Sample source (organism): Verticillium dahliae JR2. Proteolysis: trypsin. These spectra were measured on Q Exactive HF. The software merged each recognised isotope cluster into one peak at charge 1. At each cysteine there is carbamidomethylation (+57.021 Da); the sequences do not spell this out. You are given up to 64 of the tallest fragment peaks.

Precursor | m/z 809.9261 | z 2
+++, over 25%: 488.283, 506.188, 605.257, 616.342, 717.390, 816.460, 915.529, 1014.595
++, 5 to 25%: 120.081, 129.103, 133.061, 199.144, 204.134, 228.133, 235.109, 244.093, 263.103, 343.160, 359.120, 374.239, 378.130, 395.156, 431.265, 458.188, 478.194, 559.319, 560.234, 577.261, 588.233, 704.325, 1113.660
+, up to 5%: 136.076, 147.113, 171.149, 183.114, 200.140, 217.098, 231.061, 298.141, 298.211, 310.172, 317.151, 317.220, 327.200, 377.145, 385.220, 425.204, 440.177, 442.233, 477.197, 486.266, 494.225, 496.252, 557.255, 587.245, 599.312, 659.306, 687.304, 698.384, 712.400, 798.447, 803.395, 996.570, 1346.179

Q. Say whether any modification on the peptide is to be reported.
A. None to report.

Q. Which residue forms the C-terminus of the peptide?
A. Lysine (K)

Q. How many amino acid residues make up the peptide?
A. 17 residues long.

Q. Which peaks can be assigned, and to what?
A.
120.081 → imm. F
129.103 → y1-H2O
147.113 → y1
171.149 → VV-CO internal
199.144 → VV internal
200.140 → QV-CO internal
204.134 → y2
228.133 → QV internal
231.061 → DD internal
235.109 → a2
244.093 → DQ internal
263.103 → b2
298.211 → VVV internal
317.220 → y3
327.200 → QVV internal
343.160 → DQV internal
359.120 → DDQ internal
374.239 → y4
378.130 → b3
431.265 → y5
442.233 → DQVV internal
458.188 → DDQV internal
478.194 → a4
488.283 → y6
506.188 → b4
559.319 → y7
577.261 → a5
587.245 → b5-H2O
588.233 → b5-NH3
599.312 → y8-NH3
605.257 → b5
616.342 → y8
687.304 → b6-NH3
704.325 → b6
717.390 → y9
798.447 → y10-H2O
803.395 → b7
816.460 → y10
915.529 → y11
1014.595 → y12
1113.660 → y13

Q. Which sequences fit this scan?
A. FDDQVVVVTGAGGGLGK
ID confidence: confident

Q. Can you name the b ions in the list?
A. b2, b3, b4, b5, b6 and b7.

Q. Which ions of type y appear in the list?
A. y1, y2, y3, y4, y5, y6, y7, y8, y9, y10, y11, y12 and y13.

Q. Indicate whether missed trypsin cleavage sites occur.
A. Missed sites: 0.

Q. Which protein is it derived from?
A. Peroxisomal hydratase-dehydrogenase-epimerase (BJF96_g2464, A0A2J8FHK8), residues 7 to 23.